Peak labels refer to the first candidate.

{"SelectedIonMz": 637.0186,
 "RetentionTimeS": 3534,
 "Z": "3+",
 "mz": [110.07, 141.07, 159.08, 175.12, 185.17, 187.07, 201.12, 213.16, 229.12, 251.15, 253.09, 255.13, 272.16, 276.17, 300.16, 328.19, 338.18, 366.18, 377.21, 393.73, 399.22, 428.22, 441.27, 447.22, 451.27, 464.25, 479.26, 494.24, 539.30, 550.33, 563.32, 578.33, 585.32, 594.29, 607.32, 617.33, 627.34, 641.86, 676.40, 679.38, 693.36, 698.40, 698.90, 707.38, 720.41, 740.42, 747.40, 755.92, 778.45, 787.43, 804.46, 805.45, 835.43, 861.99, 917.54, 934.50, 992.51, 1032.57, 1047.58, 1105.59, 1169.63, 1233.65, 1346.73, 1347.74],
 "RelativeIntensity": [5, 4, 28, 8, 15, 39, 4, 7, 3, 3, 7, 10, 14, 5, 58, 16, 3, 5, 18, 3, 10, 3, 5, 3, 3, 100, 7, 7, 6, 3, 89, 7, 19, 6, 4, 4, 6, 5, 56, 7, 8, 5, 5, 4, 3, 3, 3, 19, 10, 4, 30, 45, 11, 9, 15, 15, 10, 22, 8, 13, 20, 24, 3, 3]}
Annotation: imm(H) (110.07), a2 (159.08), y1 (175.12), internal IV-28 (185.17), b2 (187.07), internal DL-28 (201.12), internal IV (213.16), internal DL (229.12), internal IH (251.15), internal HD (253.09), a3 (272.16), y2 (276.17), b3 (300.16), internal IVD (328.19), internal IHD (366.18), y3 (377.21), y7-18^2 (393.73), b4 (399.22), internal IVDL (441.27), y4-17 (447.22), y4 (464.25), internal DLIH (479.26), internal HDIQ (494.24), y5 (563.32), y10^2 (585.32), b11^2 (617.33), b6 (627.34), y11^2 (641.86), y6 (676.40), y12^2 (698.40), y12^2 isotope (698.90), b7 (740.42), y13-17^2 (747.40), y13^2 (755.92), y7-17 (787.43), y7 (804.46), y14^2 (805.45), y15^2 (861.99), y8 (917.54), b9 (992.51), y9 (1032.57), b10 (1105.59), y10 (1169.63), b11 (1233.65), b12 (1346.73), b12 isotope (1347.74)
Top candidate: DAIVDLIHDIQIVSTTR, confident
Explained intensity: 87%; Species: Homo sapiens; Precursor neutral mass: 1908.034 Da; Order taken from the database: D1-A2

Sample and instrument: The sample was obtained from Homo sapiens. Fragmented by HCD.